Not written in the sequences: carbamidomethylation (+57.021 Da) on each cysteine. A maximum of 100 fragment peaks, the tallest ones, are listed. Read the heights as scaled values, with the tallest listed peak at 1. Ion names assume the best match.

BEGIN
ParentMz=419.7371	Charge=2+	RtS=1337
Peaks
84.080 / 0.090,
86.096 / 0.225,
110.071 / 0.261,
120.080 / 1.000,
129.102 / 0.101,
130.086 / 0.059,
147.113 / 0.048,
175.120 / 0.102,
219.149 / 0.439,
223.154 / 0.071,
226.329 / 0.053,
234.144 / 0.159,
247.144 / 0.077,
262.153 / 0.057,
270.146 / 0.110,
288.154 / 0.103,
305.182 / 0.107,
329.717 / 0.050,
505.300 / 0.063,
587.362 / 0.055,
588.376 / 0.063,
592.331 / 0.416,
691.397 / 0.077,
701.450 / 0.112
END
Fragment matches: 147.113 y1 | 234.144 y2 | 305.182 y3 | 505.300 y5 | 592.331 y6 | 691.397 y7 | 247.144 b2 | 129.102 y1-H2O | 130.086 y1-NH3 | 288.154 y3-NH3 | 219.149 a2 | 84.080 imm(K-NH3) | 86.096 imm(L/I) | 120.080 imm(F)
Interpretation: FVSSLASK (prob. 99%)
Mods: none | Elemental formula: C38H63N9O12 | Calculated monoisotopic mass: 837.4596 Da | Precursor mass error: +0.0 ppm | Share of listed intensity explained: 76% | Source protein: Myosin-D (Q9XYF6) | Residues: 555-562 | Neutral mass: 837.460 Da

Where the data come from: The sample comes from Toxoplasma gondii ME49. Recorded for this sample: strain: ME49; extract: in-gel tryptic digest. The digestion used trypsin. The peptides were measured on Orbitrap Eclipse.